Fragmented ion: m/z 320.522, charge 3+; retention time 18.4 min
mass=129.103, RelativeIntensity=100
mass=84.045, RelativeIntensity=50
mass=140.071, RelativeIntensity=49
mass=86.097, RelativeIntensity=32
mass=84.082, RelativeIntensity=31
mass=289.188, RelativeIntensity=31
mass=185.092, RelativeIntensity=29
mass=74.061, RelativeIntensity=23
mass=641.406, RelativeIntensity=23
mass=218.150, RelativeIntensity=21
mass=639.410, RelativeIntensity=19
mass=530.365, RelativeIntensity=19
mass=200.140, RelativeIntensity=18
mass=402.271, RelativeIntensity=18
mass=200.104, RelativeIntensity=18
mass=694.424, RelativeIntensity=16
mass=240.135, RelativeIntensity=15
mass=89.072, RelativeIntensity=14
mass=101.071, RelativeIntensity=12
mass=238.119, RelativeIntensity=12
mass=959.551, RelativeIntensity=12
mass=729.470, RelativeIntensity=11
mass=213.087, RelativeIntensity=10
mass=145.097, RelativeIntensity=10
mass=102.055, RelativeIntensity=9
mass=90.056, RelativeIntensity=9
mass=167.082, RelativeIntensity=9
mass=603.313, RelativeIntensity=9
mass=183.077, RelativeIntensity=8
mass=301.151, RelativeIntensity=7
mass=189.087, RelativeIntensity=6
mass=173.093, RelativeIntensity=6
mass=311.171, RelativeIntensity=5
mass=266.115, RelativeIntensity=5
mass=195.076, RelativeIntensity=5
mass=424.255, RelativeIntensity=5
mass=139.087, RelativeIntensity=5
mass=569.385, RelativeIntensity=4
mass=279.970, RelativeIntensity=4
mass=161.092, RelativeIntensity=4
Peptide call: ETAQKIAKA
Estimated probability: 0.99
Formula: C41H74N12O14
Calculated monoisotopic mass: 958.5447 Da
Share of listed intensity explained: 50%
Bonds covered: 6 of 8
Measured neutral mass: 958.544 Da
Peak assignments: 74.061 Imm-T, 84.045 Imm-E-H2O, 84.082 Imm-K-NH3, 86.097 Imm-L/I, 90.056 y1, 101.071 Imm-Q, 102.055 a1, 145.097 y3²⁺, 200.140 y2-H2O, 213.087 b2-H2O, 218.150 y2, 289.188 y3, 301.151 TAQ internal, 402.271 y4, 530.365 y5, 641.406 y6-NH3, 729.470 y7, 959.551 precursor

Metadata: The sample was sourced from Homo sapiens. Sample details: extract: MHC class I immunoprecipitated peptides. The workflow contained no protease digestion step. Acquired on orbitrap.